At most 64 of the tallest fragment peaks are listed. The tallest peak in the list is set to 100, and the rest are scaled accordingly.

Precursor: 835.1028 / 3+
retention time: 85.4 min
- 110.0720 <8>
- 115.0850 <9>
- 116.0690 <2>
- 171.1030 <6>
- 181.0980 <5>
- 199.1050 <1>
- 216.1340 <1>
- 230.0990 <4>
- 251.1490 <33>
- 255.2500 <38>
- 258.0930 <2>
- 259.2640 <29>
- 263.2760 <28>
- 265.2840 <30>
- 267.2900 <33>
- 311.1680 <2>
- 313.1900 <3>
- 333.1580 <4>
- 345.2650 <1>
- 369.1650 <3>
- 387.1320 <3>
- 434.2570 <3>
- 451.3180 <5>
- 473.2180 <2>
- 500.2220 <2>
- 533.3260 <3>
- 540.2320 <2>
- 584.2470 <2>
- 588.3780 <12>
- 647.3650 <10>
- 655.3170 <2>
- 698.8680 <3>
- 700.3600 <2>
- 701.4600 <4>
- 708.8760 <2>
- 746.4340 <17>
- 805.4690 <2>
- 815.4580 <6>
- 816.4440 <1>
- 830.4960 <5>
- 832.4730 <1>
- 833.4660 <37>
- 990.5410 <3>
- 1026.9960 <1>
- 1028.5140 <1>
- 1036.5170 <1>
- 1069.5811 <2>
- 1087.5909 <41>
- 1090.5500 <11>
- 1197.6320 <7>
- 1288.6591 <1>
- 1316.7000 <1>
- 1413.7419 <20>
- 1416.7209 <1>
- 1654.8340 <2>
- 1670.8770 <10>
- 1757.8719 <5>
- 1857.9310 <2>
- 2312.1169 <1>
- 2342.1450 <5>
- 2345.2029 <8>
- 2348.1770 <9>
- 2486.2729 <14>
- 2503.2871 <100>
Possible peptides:
* [TMTpro]-EVNVSPC[Carbamidomethyl]PTQPC[Carbamidomethyl]ELHK[TMTpro], 0.99
Mods: a TMTpro tag on the N-terminus, carbamidomethylation on C7, carbamidomethylation on C12 and a TMTpro tag on K16; Theoretical neutral mass: 2502.2856 Da; Mass error: +0.4 ppm; Matched intensity: 51%; Source protein: NPC intracellular cholesterol transporter 2 (NPC2, J9T0K1); Protein's organism: Cricetulus griseus
Ions assigned:
451.3180  y1
588.3780  y2
701.4600  y3
830.4960  y4
990.5410  y5
1087.5909  y6
1316.7000  y8
1413.7419  y9
1757.8719  y12
434.2570  b1
533.3260  b2
647.3650  b3
746.4340  b4
833.4660  b5
1090.5500  b7
1288.6591  b9
1416.7209  b10
1026.9960  b15^2
1069.5811  y6-H2O
1197.6320  y7-H2O
698.8680  y9-NH3^2
815.4580  b5-H2O
816.4440  b5-NH3
805.4690  a5
2503.2871  precursor
387.1320  internal PC[Carbamidomethyl]E
584.2470  internal PC[Carbamidomethyl]PTQ
110.0720  H immonium

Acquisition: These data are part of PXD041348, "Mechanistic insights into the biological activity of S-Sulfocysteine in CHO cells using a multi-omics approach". Taxonomy: Cricetulus griseus. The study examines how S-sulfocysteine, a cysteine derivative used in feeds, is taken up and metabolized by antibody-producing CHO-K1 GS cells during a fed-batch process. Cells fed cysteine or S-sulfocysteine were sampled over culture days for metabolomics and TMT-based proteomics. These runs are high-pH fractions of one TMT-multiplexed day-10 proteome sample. Sample details: run type: fraction series; strain: CHO-K1 GS; material: cells; extract: tryptic peptides, high pH reversed-phase fraction; fraction: fraction 2. Proteins were digested with trypsin. The instrument was timsTOF Pro.